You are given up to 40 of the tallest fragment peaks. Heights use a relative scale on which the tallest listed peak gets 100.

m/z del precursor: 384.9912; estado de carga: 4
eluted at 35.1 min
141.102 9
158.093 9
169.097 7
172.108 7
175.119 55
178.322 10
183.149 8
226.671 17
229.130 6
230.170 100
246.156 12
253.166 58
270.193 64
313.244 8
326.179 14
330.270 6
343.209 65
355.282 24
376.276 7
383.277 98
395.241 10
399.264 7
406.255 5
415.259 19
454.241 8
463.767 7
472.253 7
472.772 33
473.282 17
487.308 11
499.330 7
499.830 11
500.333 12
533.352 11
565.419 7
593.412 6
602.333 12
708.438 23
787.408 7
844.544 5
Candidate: LRLPLDK(tmt)EPAR [0.99]
PTMs: a TMT 6/10/11-plex tag on K7 | Molecular formula: C66[13C]4H122N19[15N]O18 | Error: +0.4 ppm | Bonds covered: 8 of 10 | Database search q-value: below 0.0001 | Species: Homo sapiens | Neutral mass: 1535.936 Da | Order not shown by the fragments: L1-R2, P4-L5
Peak labels: 141.102 is internal PA-CO; 158.093 is y(1)-NH3; 169.097 is internal PA; 172.108 is y(3)++; 175.119 is y(1); 229.130 is y(2)-NH3; 230.170 is cleaved tag; 246.156 is y(2); 253.166 is b(2)-NH3; 270.193 is b(2); 326.179 is y(3)-NH3; 343.209 is y(3); 355.282 is a(3); 383.277 is b(3); 406.255 is y(5)-H2O++; 415.259 is y(5)++; 454.241 is y(4)-H2O; 463.767 is y(6)-H2O++; 472.253 is y(4); 472.772 is y(6)++; 487.308 is internal K(tmt)E; 533.352 is b(7)++; 565.419 is a(5); 593.412 is b(5); 602.333 is internal DK(tmt)E; 708.438 is b(6)

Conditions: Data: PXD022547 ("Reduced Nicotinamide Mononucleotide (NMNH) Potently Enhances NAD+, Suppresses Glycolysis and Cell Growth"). Species sampled: Homo sapiens. The protein sample was treated with trypsin for digestion. The instrument was Orbitrap Fusion Lumos, and the fragmentation method was HCD.